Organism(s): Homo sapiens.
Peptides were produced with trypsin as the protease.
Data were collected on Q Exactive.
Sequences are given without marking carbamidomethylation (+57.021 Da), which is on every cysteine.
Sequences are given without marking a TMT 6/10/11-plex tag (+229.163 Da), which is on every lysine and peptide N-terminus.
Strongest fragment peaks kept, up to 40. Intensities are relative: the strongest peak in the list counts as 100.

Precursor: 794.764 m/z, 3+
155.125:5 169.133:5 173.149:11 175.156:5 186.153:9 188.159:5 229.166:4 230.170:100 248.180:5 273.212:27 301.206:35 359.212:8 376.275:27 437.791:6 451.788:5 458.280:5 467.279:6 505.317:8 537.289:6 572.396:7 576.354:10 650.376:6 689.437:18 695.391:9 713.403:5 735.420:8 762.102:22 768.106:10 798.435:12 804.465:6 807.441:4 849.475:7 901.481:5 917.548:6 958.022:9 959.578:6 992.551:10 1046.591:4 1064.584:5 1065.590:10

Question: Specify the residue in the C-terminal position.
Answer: Lysine, K.

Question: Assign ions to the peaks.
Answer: intact tag 230.17, a1+ 273.21, b1+ 301.21, y1+ 376.28, b3-H3PO4+ 467.28, y2+ 505.32, y3+ 576.35, y4+ 689.44, b5-H3PO4+ 695.39, parent-H3PO4+++ 762.10, b11-H3PO4++ 798.44, y5+ 804.47, y6+ 917.55, y14-H3PO4++ 992.55, y7+ 1046.59

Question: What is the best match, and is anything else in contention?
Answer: APS[Phospho]IDGKEELDLAEK (confident)

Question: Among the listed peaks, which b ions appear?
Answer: b1.